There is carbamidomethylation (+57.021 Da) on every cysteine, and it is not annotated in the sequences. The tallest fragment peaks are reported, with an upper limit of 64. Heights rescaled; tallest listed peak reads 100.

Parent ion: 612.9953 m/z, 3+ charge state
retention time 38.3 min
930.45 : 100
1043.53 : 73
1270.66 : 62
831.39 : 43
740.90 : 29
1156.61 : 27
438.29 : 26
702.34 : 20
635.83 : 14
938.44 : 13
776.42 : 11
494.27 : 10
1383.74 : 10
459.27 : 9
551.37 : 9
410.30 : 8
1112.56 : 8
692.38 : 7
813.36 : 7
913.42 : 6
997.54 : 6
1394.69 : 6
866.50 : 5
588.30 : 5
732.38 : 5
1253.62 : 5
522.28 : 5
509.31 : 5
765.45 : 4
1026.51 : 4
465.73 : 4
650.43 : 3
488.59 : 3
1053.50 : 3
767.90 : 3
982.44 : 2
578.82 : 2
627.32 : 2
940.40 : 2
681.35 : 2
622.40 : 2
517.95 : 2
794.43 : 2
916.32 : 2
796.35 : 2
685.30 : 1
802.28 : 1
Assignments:
y4: 588.30
y5 +N: 702.34
y6 +E: 831.39
y7 +V: 930.45
y7^2: 465.73
y8 +I: 1043.53
y9 +L: 1156.61
y9^2: 578.82
y10 +N: 1270.66
y10^2: 635.83
y11 +I: 1383.74
y11^2: 692.38
y12^2 +P: 740.90
y13^2 +A: 776.42
y13^3: 517.95
b7: 681.35
b8 +L: 794.43
y5-NH3: 685.30
y6-H2O: 813.36
y7-NH3: 913.42
y8-NH3: 1026.51
y10-NH3: 1253.62
y10-NH3^2: 627.32
y12-NH3^2: 732.38
y13-NH3^2: 767.90
int(PINLIV): 650.43
Suggested sequence: EGVAPINLIVENEFHR
Assignment confidence: 99%
Elemental formula: C82H129N23O25
Calculated mass: 1835.9530 Da
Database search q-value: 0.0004
Observed mass: 1835.964 Da

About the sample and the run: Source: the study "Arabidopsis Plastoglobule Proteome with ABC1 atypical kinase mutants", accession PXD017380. Species: Arabidopsis thaliana. Conditions of this sample: strain: Col-0; time: 2.5 weeks growth; medium: soil, 16 hour photoperiod. Proteins were proteolysed with trypsin. Tandem mass spectra were obtained on Q Exactive.